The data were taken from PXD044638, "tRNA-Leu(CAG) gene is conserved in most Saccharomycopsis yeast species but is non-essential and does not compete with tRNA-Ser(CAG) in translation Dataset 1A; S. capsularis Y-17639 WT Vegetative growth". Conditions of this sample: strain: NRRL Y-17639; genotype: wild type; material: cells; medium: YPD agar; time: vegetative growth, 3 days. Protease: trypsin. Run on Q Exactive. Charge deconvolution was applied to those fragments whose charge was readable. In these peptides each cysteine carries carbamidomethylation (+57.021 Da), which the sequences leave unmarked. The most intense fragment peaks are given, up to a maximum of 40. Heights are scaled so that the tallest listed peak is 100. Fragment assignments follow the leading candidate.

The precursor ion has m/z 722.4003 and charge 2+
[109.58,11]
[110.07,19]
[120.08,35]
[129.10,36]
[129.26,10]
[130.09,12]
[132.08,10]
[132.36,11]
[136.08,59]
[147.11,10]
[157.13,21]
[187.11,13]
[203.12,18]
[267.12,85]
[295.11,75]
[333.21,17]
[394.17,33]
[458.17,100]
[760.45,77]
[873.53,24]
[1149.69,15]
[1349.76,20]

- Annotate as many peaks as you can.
  147.11 (y(1)+ +K) | 333.21 (y(3)+ +SV) | 760.45 (y(8)+) | 873.53 (y(9)+ +I) | 1149.69 (y(11)+ +YL) | 295.11 (b(2)+ +M[+15.9949]F) | 458.17 (b(3)+ +Y) | 129.10 (y(1)-H2O+) | 130.09 (y(1)-NH3+) | 394.17 (b(3)-CH4SO+) | 267.12 (a(2)+) | 187.11 (internal SV) | 120.08 (immonium F) | 136.08 (immonium Y)

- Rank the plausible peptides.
  * M[+15.9949]FYLIGLGLSSVK	0.99

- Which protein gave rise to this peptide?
  diphthine methyl ester synthase (DASC09_058150, A0AAV5QVC9, Saccharomycopsis crataegensis), residues 1 to 13.

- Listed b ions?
  b2 and b3.

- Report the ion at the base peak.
  m/z 458.17 is labelled b(3)+, which refers to the first 3 residues (MFY), charge 1+.

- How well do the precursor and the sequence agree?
  Expected m/z 722.3994; deviation +1.2 ppm.